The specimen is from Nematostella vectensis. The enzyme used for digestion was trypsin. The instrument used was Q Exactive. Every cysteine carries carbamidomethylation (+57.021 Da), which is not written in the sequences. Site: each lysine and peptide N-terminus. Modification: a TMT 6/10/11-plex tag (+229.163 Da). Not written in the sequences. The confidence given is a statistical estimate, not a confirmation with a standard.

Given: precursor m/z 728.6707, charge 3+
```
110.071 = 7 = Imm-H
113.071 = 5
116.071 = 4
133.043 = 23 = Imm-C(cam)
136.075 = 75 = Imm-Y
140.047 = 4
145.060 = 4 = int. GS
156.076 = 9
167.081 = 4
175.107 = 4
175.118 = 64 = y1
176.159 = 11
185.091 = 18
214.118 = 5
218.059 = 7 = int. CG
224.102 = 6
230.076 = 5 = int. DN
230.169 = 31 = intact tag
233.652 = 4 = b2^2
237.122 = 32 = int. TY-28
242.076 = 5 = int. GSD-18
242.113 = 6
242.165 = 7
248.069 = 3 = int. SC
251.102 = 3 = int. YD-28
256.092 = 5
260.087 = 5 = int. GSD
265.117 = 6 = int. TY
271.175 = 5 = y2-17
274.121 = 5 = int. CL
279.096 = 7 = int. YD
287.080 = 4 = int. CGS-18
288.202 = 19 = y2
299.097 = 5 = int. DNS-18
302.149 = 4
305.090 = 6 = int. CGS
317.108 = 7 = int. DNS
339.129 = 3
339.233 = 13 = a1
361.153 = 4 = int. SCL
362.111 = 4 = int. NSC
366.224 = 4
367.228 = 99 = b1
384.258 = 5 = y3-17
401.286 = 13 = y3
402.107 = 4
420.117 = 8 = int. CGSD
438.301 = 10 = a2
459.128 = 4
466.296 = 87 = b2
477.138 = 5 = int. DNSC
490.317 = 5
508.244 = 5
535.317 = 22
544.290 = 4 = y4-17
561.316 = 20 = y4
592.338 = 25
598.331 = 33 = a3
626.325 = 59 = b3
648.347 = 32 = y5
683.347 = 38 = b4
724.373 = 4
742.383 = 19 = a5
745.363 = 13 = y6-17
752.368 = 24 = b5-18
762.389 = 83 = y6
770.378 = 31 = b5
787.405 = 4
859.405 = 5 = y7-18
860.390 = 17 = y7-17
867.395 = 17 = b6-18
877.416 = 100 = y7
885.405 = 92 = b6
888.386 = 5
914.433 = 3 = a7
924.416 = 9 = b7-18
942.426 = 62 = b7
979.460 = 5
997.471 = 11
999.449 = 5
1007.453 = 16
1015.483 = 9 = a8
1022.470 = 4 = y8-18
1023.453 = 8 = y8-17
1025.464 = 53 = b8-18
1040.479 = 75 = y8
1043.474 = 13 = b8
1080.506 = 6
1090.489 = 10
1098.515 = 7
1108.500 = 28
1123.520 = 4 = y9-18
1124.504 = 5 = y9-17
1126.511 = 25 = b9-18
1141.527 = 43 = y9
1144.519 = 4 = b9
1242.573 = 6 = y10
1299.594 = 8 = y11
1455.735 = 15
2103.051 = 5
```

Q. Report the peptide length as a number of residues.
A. Residue count: 17.

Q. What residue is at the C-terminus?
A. Arginine (R).

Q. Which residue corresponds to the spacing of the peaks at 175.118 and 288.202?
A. For a gap of 113.084, the match is leucine or isoleucine (L/I), with residue mass 113.084.

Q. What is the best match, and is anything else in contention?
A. HVCGSDGTTYDNSCLLR
How sure: 99%

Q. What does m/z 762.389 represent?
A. The peak at m/z 762.389 is y6: the last 6 residues (NSCLLR), charge 1+.

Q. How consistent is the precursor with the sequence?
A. Using the theoretical m/z of 728.6719, one obtains an error of -1.6 ppm.

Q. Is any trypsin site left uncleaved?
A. No, none.

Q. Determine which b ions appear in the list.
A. b1, b2, b3, b4, b5, b6, b7, b8 and b9.